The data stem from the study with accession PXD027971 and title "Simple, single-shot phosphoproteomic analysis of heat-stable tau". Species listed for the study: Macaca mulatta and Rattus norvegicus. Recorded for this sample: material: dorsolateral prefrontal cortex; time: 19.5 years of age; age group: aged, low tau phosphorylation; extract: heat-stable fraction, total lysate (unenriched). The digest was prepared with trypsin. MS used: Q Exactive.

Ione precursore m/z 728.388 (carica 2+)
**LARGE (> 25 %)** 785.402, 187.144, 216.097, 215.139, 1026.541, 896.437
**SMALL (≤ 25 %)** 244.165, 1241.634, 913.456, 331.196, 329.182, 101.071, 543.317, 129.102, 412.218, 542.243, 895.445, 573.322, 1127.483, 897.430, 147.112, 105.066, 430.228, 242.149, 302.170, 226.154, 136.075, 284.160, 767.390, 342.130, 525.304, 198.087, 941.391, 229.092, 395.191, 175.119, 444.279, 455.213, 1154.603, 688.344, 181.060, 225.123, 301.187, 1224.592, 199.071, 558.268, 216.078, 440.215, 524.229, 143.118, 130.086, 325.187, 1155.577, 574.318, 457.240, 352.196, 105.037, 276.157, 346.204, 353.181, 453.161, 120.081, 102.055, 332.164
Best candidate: TLSQLQPDELSPK (prob. 99%)
Chemical formula: C63H106N16O23
Calculated mass: 1454.7617 Da
Bonds covered: 11 of 12
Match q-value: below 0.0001
Species: Macaca mulatta
Order not fixed by the main ion series: T1-L2
Ions assigned: 101.07 (imm. Q) | 102.06 (imm. E) | 129.10 (y1-H2O) | 130.09 (y1-NH3) | 147.11 (y1) | 187.14 (a2) | 198.09 (internal SQ-H2O) | 215.14 (b2) | 216.10 (internal SQ) | 226.15 (y2-H2O) | 242.15 (internal QL) | 244.17 (y2) | 284.16 (b3-H2O) | 302.17 (b3) | 329.18 (internal LSQ) | 331.20 (y3) | 342.13 (internal PDE) | 412.22 (b4-H2O) | 430.23 (b4) | 444.28 (y4) | 455.21 (internal PDEL) | 457.24 (internal SQLQ) | 525.30 (b5-H2O) | 542.24 (internal PDELS) | 543.32 (b5) | 573.32 (y5) | 688.34 (y6) | 767.39 (y7-H2O) | 785.40 (y7) | 895.45 (y8-H2O) | 896.44 (y8-NH3) | 913.46 (y8) | 1026.54 (y9) | 1154.60 (y10) | 1241.63 (y11)